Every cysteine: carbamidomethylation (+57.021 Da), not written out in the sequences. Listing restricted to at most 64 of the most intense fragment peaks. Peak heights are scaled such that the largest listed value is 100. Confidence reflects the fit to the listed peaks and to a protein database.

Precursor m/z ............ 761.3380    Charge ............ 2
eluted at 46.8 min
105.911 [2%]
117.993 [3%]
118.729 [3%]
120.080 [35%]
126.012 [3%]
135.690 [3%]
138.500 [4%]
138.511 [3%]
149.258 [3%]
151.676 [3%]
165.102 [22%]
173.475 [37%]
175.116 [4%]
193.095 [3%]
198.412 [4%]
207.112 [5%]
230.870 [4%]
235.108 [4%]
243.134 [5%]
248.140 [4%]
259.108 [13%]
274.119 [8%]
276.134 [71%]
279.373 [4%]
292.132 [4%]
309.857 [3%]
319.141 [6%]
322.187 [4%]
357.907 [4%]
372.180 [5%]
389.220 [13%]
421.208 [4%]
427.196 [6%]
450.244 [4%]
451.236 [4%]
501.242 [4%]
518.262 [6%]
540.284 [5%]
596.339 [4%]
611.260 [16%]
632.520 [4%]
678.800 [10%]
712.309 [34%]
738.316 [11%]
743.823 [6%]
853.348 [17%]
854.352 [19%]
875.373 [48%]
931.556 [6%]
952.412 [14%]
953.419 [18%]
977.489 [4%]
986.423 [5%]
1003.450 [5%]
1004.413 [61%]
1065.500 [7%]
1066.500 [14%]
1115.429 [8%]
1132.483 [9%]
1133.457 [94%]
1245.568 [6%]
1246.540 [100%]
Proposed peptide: FQIEEYTCQ[+0.9840]FR (confidence 0.99)
PTMs: deamidation on Q9 | Elemental formula: C68H96N16O22S | Theoretical neutral mass: 1520.6606 Da | Explained intensity: 61% | Taxon: Schizosaccharomyces japonicus | Precursor neutral mass: 1520.661 Da | Stretches of unproven order: F1-Q2, C8-Q9, F10-R11
Fragment matches:
120.080  immonium F
243.134  internal IE
248.140  a2
259.108  b2-NH3
276.134  b2
322.187  y2
389.220  b3
518.262  b4
611.260  y4
678.800  y10-H2O 2+
712.309  y5
875.373  y6
1004.413  y7
1133.457  y8
1246.540  y9

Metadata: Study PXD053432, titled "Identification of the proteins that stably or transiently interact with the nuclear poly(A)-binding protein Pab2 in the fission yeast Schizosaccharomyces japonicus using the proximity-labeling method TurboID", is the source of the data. Sample origin: Schizosaccharomyces japonicus. Digestion was done with trypsin. Mass spectrometer Orbitrap Fusion, fragmentation HCD.